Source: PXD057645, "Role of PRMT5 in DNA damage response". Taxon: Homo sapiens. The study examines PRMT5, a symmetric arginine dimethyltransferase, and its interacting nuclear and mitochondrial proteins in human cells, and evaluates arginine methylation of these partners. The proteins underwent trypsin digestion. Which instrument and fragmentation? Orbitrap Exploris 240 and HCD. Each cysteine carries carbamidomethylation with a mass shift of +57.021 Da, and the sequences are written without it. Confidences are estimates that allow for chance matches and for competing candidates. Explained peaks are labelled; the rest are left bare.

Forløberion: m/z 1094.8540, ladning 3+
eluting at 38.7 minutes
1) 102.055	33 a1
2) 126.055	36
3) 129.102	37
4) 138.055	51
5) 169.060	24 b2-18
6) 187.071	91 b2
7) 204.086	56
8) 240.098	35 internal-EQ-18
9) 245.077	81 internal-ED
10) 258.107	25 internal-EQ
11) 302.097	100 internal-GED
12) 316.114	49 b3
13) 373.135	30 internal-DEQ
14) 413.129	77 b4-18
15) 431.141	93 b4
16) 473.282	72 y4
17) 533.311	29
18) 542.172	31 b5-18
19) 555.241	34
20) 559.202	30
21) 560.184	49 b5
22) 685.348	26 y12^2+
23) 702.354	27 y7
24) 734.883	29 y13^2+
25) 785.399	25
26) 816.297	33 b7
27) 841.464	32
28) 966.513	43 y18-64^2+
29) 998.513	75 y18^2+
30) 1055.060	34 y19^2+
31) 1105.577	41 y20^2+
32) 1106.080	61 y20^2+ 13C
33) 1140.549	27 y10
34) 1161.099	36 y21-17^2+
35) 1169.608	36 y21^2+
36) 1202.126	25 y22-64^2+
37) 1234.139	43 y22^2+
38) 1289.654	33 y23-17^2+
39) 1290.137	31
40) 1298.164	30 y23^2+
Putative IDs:
1) (ac)-SGEDEQQEQTIAEDLVVTKYKM(ox)GGDIANR: 99%
Mods: acetylation on the N-terminus and oxidation on M22
Calculated monoisotopic mass: 3281.5358 Da
Explained intensity: 79%
Backbone bonds with an ion: 15 of 28
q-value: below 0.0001
Precursor neutral mass: 3281.540 Da
Stretches of unproven order: S1-G2, A12-V16, T18-K19, Y20-M22, G23-D25, I26-R29